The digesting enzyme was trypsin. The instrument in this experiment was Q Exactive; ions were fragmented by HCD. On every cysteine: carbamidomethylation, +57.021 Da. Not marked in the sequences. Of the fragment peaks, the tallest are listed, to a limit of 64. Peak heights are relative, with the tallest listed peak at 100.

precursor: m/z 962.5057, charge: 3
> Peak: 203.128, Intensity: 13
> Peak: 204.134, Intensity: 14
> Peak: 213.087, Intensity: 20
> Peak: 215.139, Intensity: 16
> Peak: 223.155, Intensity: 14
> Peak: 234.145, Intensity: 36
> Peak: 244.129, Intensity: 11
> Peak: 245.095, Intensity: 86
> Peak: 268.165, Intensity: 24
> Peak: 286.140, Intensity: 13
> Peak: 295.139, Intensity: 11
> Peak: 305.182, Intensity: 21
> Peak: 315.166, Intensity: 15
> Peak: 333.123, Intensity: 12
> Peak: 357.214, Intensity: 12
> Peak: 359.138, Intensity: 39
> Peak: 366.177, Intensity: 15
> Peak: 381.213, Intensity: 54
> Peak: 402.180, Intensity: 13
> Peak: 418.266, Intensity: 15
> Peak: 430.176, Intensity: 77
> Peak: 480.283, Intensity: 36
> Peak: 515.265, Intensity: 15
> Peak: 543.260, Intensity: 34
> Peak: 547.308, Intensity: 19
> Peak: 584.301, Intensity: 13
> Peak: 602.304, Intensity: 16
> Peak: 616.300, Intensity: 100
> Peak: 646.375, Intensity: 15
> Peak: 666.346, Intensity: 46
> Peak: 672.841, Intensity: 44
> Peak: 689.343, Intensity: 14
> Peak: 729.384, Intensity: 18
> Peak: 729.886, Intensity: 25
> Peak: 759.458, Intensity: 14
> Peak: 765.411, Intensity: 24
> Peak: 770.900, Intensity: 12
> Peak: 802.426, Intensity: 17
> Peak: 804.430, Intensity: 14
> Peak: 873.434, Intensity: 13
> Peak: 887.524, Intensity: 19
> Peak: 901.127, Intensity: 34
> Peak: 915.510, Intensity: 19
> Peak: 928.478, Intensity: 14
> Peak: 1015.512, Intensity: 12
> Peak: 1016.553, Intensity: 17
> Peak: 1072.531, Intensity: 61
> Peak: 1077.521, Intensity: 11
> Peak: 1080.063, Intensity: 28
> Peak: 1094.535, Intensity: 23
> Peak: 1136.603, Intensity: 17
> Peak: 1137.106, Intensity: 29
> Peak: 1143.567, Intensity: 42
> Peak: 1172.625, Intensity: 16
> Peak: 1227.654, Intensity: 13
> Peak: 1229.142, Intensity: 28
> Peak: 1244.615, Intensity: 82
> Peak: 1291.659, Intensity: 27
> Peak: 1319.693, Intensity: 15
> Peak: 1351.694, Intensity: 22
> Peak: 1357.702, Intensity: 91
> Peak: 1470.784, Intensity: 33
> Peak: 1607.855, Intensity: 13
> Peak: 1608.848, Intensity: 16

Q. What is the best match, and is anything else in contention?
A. AIPM[Oxidation]NAISFFGLHIITAGSYVGEVFSK (prob. 99%)

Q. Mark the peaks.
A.
mz,ion
234.145,y2
381.213,y3
480.283,y4
666.346,y6
765.411,y7
928.478,y8
1015.512,y9
1072.531,y10
1143.567,y11
1244.615,y12
1357.702,y13
1470.784,y14
1607.855,y15
804.430,y15(2+)
1080.063,y20(2+)
1136.603,y21(2+)
1229.142,y23(2+)
901.127,y25(3+)
543.260,b5
515.265,a5
286.140,internal VGE
333.123,internal M[Oxidation]NA
359.138,internal PM[Oxidation]N
430.176,internal PM[Oxidation]NA
1137.106,y21(2+) 13C
1608.848,y15 13C